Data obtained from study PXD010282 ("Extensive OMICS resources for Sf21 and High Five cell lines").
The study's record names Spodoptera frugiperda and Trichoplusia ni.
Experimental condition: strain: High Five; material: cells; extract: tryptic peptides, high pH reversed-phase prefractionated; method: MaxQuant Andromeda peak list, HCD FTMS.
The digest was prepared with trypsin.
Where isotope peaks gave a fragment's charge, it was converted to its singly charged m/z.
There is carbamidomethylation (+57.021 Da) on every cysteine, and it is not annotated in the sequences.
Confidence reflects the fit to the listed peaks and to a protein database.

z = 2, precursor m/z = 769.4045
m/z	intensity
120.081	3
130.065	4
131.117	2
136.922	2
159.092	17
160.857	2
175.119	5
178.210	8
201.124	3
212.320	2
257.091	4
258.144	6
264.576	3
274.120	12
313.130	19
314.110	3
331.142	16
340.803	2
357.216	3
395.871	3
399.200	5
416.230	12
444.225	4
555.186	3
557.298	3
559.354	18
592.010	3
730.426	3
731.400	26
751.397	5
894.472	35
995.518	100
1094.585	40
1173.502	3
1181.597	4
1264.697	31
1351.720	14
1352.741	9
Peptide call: WSGLVTYGDTALVR - very high, 99%
Chemical formula: C70H108N18O21
Monoisotopic mass: 1536.7936 Da
Precursor error: +0.5 ppm
Backbone bonds with an ion: 9 of 13
Precursor neutral mass: 1536.794 Da
Marked peaks: 175.119 [y1] | 559.354 [y5] | 731.400 [y7] | 894.472 [y8] | 995.518 [y9] | 1094.585 [y10] | 1264.697 [y12] | 1351.720 [y13] | 274.120 [b2] | 331.142 [b3] | 444.225 [b4] | 313.130 [b3-H2O] | 416.230 [a4] | 201.124 [int VT] | 258.144 [int SGL] | 357.216 [int SGLV] | 159.092 [Imm-W]